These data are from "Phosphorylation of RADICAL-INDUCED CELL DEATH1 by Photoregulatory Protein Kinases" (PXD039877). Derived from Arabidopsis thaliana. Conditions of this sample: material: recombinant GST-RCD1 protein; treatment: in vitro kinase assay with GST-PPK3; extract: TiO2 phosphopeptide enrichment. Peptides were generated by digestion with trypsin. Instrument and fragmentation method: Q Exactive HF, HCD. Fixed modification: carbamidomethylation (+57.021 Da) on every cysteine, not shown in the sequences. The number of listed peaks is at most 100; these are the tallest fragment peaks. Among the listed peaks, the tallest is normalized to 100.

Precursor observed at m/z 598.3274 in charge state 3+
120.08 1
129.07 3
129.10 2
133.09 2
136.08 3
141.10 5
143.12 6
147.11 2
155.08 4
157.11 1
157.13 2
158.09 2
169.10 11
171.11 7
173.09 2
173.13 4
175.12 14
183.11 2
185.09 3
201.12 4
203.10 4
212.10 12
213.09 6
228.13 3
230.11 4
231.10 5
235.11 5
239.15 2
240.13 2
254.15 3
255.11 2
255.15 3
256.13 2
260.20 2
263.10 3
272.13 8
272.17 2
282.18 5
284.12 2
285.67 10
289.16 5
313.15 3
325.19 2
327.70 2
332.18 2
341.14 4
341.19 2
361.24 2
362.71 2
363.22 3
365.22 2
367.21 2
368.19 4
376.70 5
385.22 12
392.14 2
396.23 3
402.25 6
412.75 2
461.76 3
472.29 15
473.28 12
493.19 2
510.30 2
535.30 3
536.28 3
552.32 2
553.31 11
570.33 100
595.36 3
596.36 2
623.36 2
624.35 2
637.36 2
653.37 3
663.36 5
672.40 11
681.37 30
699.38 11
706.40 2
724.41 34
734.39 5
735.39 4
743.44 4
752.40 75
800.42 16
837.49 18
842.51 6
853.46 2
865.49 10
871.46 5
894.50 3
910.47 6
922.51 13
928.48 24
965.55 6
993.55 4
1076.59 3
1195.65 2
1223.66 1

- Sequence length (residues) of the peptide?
  Its length is 18 residues.

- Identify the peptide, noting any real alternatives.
  EVRPAAGAIGATEPALNR
Conf.: near certain, 99%

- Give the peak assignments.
    129.07 int. AG
  141.10 int. PA-CO
  143.12 int. IG-CO
  155.08 int. AT-H2O
  157.11 y1-H2O+
  158.09 y1-NH3+
  169.10 int. PA
  171.11 int. IG
  173.09 int. AT
  175.12 y1+
  201.12 a2+
  203.10 int. TE-CO
  212.10 int. GAT-H2O
  213.09 int. TE-H2O
  228.13 int. LN
  230.11 int. GAT
  231.10 int. TE
  240.13 int. PAA
  272.13 y2-NH3+
  282.18 int. PAL
  285.67 y5++
  289.16 y2+
  332.18 b7-H2O++
  341.19 b7++
  367.21 b3-H2O+
  368.19 b3-NH3+
  376.70 b8++
  385.22 b3+
  396.23 int. PALN
  402.25 y3+
  461.76 b10++
  473.28 y4+
  535.30 b5-H2O+
  536.28 b5-NH3+
  553.31 b5+
  570.33 y5+
  624.35 b6+
  653.37 a7+
  663.36 b7-H2O+
  681.37 b7+
  699.38 y6+
  724.41 a8+
  734.39 b8-H2O+
  752.40 b8+
  800.42 y7+
  837.49 a9+
  853.46 y8-H2O+
  865.49 b9+
  871.46 y8+
  910.47 y9-H2O+
  922.51 b10+
  928.48 y9+
  965.55 a11+
  993.55 b11+
  1076.59 b12-H2O+

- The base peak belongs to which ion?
  Assignment for m/z 570.33: y5+, i.e. the last 5 residues (PALNR), charge 1+.

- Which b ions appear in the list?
  b3, b5, b6, b7, b8, b9, b10 and b11.

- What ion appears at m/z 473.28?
  m/z 473.28: y4+, the last 4 residues (ALNR), charge 1+.

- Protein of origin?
  non-specific serine/threonine protein kinase (AT9943_LOCUS10040, A0A7G2EM74), residues 80 to 97; number of other genes with the same peptide: 1.